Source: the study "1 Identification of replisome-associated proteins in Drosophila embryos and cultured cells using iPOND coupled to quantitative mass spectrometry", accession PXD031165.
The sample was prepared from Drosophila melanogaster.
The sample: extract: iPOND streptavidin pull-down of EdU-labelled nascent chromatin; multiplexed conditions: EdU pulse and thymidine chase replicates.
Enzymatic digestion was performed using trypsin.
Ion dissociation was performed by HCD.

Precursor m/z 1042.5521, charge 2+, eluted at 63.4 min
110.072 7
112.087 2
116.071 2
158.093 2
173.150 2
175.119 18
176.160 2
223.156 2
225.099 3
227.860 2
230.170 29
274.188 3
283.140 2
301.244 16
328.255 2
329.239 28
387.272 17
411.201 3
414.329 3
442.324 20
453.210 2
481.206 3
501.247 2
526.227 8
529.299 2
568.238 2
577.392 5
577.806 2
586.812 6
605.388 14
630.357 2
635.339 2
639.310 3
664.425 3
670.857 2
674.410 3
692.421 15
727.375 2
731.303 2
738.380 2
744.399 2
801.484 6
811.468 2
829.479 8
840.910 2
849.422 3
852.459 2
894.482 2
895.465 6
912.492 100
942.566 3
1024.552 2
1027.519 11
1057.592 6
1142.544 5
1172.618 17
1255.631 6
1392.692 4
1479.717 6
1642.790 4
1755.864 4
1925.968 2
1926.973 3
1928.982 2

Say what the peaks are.
H immonium 110.07 | R-NH3 immonium 112.09 | y(1)-NH3 158.09 | y(1) 175.12 | internal-SH 225.10 | tag ion 230.17 | y(2) 274.19 | internal-PAN 283.14 | a(1) 301.24 | b(1) 329.24 | y(3) 387.27 | internal-PANQ 411.20 | a(2) 414.33 | b(2) 442.32 | internal-SHLD 453.21 | internal-HLDD 481.21 | internal-LYSH 501.25 | internal-PANQD 526.23 | a(3) 577.39 | b(8)-H2O²⁺ 577.81 | b(8)²⁺ 586.81 | b(3) 605.39 | y(5) 630.36 | b(9)²⁺ 635.34 | internal-PANQDI 639.31 | a(4) 664.43 | b(10)²⁺ 670.86 | b(4)-H2O 674.41 | b(4) 692.42 | y(6)-NH3 727.38 | y(6) 744.40 | a(5) 801.48 | b(5)-H2O 811.47 | b(5) 829.48 | b(13)-NH3²⁺ 840.91 | b(13)²⁺ 849.42 | y(8)-H2O 894.48 | y(8)-NH3 895.47 | y(8) 912.49 | b(6) 942.57 | y(9) 1027.52 | b(7) 1057.59 | y(10) 1142.54 | b(8) 1172.62 | y(11) 1255.63 | y(12) 1392.69 | y(13) 1479.72 | y(14) 1642.79 | y(15) 1755.86

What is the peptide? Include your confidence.
(tmt)-VLYSHLDDPANQDIVR, probability 99%